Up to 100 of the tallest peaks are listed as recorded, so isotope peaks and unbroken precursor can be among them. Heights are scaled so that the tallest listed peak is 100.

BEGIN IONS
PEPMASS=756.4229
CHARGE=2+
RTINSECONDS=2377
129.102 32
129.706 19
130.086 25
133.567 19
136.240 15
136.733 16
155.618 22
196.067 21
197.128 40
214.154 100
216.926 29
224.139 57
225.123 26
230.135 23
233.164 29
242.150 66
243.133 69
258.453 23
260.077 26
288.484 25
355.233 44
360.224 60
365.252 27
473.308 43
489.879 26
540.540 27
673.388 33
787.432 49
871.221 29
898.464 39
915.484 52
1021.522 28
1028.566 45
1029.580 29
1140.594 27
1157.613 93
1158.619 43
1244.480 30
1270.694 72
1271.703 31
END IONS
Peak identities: 129.102 = y1-H2O | 130.086 = y1-NH3 | 214.154 = a2 | 224.139 = b2-H2O | 225.123 = b2-NH3 | 242.150 = b2 | 243.133 = int. IE | 355.233 = b3 | 360.224 = y3 | 473.308 = y4 | 673.388 = y6 | 787.432 = y7 | 898.464 = y8-NH3 | 915.484 = y8 | 1021.522 = b9-H2O | 1028.566 = y9 | 1140.594 = y10-NH3 | 1157.613 = y10 | 1158.619 = y10 isotope | 1270.694 = y11 | 1271.703 = y11 isotope
Peptide candidates:
  QLIELQNAEINVK (prob. 99%)
Modifications: none; Molecular formula: C66H114N18O22; Monoisotopic mass: 1510.8355 Da; Error: -2.8 ppm; Explained intensity: 69%; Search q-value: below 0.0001

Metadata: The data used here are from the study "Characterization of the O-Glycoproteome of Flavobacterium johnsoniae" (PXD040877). The sample comes from Flavobacterium johnsoniae UW101. Experimental condition: strain: UW101; extract: SDS-PAGE gel bands, trypsin digest. Cleavage enzyme: trypsin. Source instrument: Orbitrap Fusion Lumos.